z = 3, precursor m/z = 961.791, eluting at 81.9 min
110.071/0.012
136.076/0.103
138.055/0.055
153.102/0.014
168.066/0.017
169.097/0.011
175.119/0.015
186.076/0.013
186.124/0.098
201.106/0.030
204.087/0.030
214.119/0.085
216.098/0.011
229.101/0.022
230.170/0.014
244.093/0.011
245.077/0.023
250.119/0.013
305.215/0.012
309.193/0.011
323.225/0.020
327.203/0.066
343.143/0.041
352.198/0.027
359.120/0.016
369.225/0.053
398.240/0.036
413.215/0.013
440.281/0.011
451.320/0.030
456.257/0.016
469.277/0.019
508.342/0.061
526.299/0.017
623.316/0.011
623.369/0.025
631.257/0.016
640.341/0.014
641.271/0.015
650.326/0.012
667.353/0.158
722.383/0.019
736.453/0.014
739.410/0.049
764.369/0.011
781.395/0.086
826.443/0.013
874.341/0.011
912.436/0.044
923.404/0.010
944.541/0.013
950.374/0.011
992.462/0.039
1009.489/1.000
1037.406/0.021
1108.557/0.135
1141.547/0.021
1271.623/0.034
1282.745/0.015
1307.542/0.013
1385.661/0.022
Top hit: NVLAAGNVSGEELDENYVPMNPNSPPR [99%]
Modifications: none; Formula: C122H191N35O44S; Monoisotopic mass: 2882.3505 Da; Intensity explained: 83%; Bonds covered: 19 of 26; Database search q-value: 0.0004; Neutral mass: 2882.351 Da; Stretches of unproven order: N1-V2, G10-E12, L13-E15, P22-N23
Peak identities:
110.071/0.012 <unknown>
136.076/0.103 <Y immonium>
138.055/0.055 <unknown>
153.102/0.014 <unknown>
168.066/0.017 <unknown>
169.097/0.011 <unknown>
175.119/0.015 <y1>
186.076/0.013 <unknown>
186.124/0.098 <a2>
201.106/0.030 <int PM-CO>
204.087/0.030 <unknown>
214.119/0.085 <b2>
216.098/0.011 <int EN-CO>
229.101/0.022 <int PM>
230.170/0.014 <unknown>
244.093/0.011 <int EN>
245.077/0.023 <int DE>
250.119/0.013 <unknown>
305.215/0.012 <unknown>
309.193/0.011 <b3-H2O>
323.225/0.020 <unknown>
327.203/0.066 <b3>
343.143/0.041 <int PMN>
352.198/0.027 <y3-NH3>
359.120/0.016 <int DEN>
369.225/0.053 <y3>
398.240/0.036 <b4>
413.215/0.013 <unknown>
440.281/0.011 <unknown>
451.320/0.030 <unknown>
456.257/0.016 <y4>
469.277/0.019 <b5>
508.342/0.061 <unknown>
526.299/0.017 <b6>
623.316/0.011 <b7-NH3>
623.369/0.025 <unknown>
631.257/0.016 <unknown>
640.341/0.014 <b7>
641.271/0.015 <int PMNPNS>
650.326/0.012 <y6-NH3>
667.353/0.158 <y6>
722.383/0.019 <b8-NH3>
736.453/0.014 <unknown>
739.410/0.049 <b8>
764.369/0.011 <y7-NH3>
781.395/0.086 <y7>
826.443/0.013 <b9>
874.341/0.011 <unknown>
912.436/0.044 <y8>
923.404/0.010 <unknown>
944.541/0.013 <unknown>
950.374/0.011 <unknown>
992.462/0.039 <y9-NH3>
1009.489/1.000 <y9>
1037.406/0.021 <unknown>
1108.557/0.135 <y10>
1141.547/0.021 <b12>
1271.623/0.034 <y11>
1282.745/0.015 <unknown>
1307.542/0.013 <unknown>
1385.661/0.022 <y12>

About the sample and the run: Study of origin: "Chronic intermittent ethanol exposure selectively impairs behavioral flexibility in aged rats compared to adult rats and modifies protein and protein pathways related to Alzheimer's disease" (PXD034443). The sample under study is from Rattus norvegicus. Experimental condition: material: hippocampus; time: young adult (8 weeks old at start); tmt mix: ethanol gavage and water gavage rats; fraction: 5. Proteins were cut into peptides with trypsin. Measured on Q Exactive HF.